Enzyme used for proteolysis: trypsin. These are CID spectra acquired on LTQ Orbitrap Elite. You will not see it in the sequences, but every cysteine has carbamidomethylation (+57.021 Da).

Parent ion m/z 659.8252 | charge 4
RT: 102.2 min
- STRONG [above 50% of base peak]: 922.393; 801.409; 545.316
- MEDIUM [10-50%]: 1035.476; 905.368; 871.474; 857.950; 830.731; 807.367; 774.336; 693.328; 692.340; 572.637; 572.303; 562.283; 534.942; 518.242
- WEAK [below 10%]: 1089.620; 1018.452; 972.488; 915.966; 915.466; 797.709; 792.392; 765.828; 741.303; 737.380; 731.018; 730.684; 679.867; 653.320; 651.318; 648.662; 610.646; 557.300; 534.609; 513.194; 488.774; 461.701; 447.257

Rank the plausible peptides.
LMRHDPLLIPGN(+0.98)DQIDNMDSNVK
Reliability: 95%
Lower-ranked matches: none

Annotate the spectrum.
b14^2 801.409; b9^2 545.316; y8 922.393; y5 562.283; b15^3 13C 572.637; b15^3 572.303; y8-17 905.368; b18^3 692.340; y6 693.328; y7 807.367; b15^2 857.950; b22^3 830.731; y9^2 518.242; b14^3 13C 534.942; y14^2 774.336; y9 1035.476; b14^3 534.609; b17^2 972.488; b8^2 488.774; y8^2 461.701; b16^3 610.646; PGN(+0.98)DQ internal 513.194; y4 447.257; b12^2 679.867; b13^2 737.380; b17^3 648.662; b16^2 13C 915.966; y14-17^2 765.828; b19^3 13C 731.018; b16^2 915.466; b21^3 797.709; b9 1089.620; y9-17 1018.452; b5 653.320; b19^3 730.684

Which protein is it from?
Calcium-activated potassium channel subunit alpha-1 (Kcnma1, Q08460), residues 731 to 753.

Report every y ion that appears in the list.
y4, y5, y6, y7, y8, y9 and y14.

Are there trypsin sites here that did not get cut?
1; cleavage was missed after R3.

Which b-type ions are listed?
b5, b8, b9, b12, b13, b14, b15, b16, b17, b18, b19, b21 and b22.